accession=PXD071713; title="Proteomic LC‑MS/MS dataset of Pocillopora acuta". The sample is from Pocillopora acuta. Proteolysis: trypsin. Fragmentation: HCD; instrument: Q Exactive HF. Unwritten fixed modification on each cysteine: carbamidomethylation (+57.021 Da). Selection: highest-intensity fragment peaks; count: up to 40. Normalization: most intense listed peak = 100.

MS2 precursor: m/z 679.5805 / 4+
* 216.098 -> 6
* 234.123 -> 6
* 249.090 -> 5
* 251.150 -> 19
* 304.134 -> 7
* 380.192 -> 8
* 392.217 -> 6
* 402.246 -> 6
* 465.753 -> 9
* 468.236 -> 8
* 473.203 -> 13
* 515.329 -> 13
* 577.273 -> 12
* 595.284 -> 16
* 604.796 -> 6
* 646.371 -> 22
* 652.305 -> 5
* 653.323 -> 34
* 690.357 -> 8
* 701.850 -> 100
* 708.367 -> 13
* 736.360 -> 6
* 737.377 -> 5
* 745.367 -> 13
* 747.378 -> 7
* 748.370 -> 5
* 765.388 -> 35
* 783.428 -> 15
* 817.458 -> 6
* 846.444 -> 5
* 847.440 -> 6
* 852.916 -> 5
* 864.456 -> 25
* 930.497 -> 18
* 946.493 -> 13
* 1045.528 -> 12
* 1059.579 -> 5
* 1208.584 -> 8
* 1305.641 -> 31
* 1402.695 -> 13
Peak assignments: y3 at 402.246, y4 at 515.329, y5 at 646.371, y6 at 783.428, y6 2+ at 392.217, y7 at 930.497, y7 2+ at 465.753, y8 at 1045.528, y9 at 1208.584, y9 2+ at 604.796, y10 at 1305.641, y10 2+ at 653.323, y11 at 1402.695, y11 2+ at 701.850, y11 3+ at 468.236, y12 2+ at 745.367, y14 2+ at 852.916, b2 at 251.150, b3 at 380.192, b5 at 595.284, b6 at 708.367, b7 at 765.388, b8 at 864.456, y12-H2O 2+ at 736.360, b5-H2O at 577.273, b6-H2O at 690.357, b7-H2O at 747.378, b8-H2O at 846.444, internal NT at 216.098, internal M(+15.99)T at 249.090, internal GVM(+15.99) at 304.134, internal PPYD at 473.203
Sequence: LHENTIGVM(+15.99)TNSPPYDFHMLNLR
Assignment confidence: very high, 99%
Modified residues: oxidation on M9; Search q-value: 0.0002; Neutral mass: 2714.293 Da